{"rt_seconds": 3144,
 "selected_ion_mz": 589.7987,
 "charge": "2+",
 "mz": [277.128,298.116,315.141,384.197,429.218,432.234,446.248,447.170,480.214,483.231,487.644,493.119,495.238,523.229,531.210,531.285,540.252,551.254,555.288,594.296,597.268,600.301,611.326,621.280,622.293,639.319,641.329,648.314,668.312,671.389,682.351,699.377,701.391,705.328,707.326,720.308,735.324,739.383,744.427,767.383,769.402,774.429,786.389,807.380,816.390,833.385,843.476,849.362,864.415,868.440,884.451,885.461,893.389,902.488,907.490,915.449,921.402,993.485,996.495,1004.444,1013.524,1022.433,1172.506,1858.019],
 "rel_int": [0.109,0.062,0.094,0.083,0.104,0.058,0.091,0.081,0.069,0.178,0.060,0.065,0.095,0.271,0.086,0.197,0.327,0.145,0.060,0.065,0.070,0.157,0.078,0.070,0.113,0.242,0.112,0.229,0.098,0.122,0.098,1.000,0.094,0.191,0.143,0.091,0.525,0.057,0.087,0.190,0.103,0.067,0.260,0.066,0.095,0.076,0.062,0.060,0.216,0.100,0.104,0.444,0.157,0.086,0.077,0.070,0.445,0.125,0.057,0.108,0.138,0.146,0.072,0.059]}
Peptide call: VFVQGPAWQF
Confidence: confident
Mods: none
Formula: C59H79N13O13
Monoisotopic mass: 1177.5920 Da
Cleavages seen: 7 of 9
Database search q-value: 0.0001
Precursor neutral mass: 1177.583 Da
Annotation: 480.214: y3+; 483.231: int PAWQ; 531.285: b5+; 551.254: y4+; 611.326: b6-NH3+; 648.314: y5+; 671.389: a7+; 682.351: b7-NH3+; 699.377: b7+; 705.328: y6+; 833.385: y7+; 868.440: b8-NH3+; 885.461: b8+; 996.495: b9-NH3+; 1013.524: b9+

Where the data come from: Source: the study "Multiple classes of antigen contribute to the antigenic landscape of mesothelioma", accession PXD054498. Organism(s): Homo sapiens. Sample conditions: material: pleural effusion cells; clinical group: epithelioid malignant pleural mesothelioma; extract: HLA class I peptides (W6/32 immunoprecipitation). Keep in mind that nobody digested this sample with a protease before measuring it. The instrument used was Bruker Daltonics timsTOF series.